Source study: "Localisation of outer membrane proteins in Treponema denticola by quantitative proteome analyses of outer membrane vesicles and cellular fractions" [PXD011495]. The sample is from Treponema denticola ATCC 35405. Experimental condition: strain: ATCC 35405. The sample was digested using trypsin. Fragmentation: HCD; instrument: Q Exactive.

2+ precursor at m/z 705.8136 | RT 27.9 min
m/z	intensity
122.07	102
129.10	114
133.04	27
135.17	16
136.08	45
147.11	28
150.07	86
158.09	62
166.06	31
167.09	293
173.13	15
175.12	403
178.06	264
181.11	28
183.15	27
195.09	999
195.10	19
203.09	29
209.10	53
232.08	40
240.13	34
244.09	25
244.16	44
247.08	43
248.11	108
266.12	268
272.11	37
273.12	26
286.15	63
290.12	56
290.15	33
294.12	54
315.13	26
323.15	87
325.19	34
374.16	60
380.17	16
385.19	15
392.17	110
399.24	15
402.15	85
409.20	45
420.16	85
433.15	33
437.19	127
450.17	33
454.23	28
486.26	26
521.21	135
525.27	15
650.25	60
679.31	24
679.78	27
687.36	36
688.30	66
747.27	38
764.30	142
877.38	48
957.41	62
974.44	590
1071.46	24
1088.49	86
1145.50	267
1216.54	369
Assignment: GHAGNPLNEAC[Carbamidomethyl]DR (confident)
Modifications: carbamidomethylation on C11 | Monoisotopic mass: 1409.6106 Da | Error: +1.4 ppm | Matched intensity: 75% | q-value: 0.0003 | Protein: Ribonuclease H (rnhA, Q73K21) | Residues: 138-150 | Taxon: Treponema denticola | Neutral mass: 1409.613 Da | Order taken from the database: G1-H2
Annotated peaks:
133.04,imm. C(cam)
158.09,y(1)-NH3
167.09,a(2)
175.12,y(1)
181.11,internal HA-CO
195.09,b(2)
209.10,internal HA
232.08,internal AC[Carbamidomethyl]
244.09,internal NE
248.11,b(3)-H2O
266.12,b(3)
273.12,y(2)-NH3
290.15,y(2)
315.13,internal NEA
323.15,b(4)
325.19,internal NPL
380.17,internal HAGN
409.20,a(5)
420.16,b(5)-NH3
433.15,y(3)-NH3
437.19,b(5)
450.17,y(3)
454.23,internal PLNE
521.21,y(4)
525.27,internal PLNEA
650.25,y(5)
747.27,y(6)-NH3
764.30,y(6)
877.38,y(7)
957.41,y(8)-NH3
974.44,y(8)
1071.46,y(9)-NH3
1088.49,y(9)
1145.50,y(10)
1216.54,y(11)